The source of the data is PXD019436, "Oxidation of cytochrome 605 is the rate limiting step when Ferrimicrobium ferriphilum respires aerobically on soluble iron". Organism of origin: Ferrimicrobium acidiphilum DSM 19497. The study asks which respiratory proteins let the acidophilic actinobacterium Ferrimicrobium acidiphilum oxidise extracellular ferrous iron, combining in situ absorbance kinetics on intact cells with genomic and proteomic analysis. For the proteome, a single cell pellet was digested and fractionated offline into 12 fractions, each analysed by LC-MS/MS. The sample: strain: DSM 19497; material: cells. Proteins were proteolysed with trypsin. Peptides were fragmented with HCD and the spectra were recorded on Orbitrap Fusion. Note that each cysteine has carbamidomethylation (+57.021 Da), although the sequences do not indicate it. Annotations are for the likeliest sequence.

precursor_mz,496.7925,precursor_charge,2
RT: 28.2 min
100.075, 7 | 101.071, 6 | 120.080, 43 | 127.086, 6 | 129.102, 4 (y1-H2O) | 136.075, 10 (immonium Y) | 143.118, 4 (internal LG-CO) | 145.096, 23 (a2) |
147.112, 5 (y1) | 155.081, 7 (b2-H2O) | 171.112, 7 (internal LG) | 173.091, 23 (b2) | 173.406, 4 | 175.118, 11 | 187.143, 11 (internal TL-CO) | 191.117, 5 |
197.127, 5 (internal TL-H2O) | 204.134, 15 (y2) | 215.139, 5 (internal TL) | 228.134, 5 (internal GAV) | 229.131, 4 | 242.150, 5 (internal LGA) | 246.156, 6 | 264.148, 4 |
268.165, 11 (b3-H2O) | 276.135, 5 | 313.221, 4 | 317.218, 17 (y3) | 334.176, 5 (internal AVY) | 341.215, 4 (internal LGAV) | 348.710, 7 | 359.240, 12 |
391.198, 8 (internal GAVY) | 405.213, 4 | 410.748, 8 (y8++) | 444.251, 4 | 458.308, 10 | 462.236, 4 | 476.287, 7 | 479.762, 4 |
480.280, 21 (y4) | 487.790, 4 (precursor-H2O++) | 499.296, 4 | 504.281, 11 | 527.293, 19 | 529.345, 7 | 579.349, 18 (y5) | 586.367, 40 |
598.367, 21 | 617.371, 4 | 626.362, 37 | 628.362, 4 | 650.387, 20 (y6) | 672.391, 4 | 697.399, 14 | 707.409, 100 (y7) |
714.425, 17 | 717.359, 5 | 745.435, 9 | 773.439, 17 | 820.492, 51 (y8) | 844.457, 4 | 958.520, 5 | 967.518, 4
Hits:
1) ATLGAVYLGK, 99%
PTMs: none
Chemical formula: C46H77N11O13
Monoisotopic mass: 991.5702 Da
Precursor mass error: +0.2 ppm
Share of listed intensity explained: 51%
Bonds covered: 8 of 9
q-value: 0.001
Protein match: Polyribonucleotide nucleotidyltransferase (pnp, A0A0D8FYI0)
Protein's organism: Ferrimicrobium acidiphilum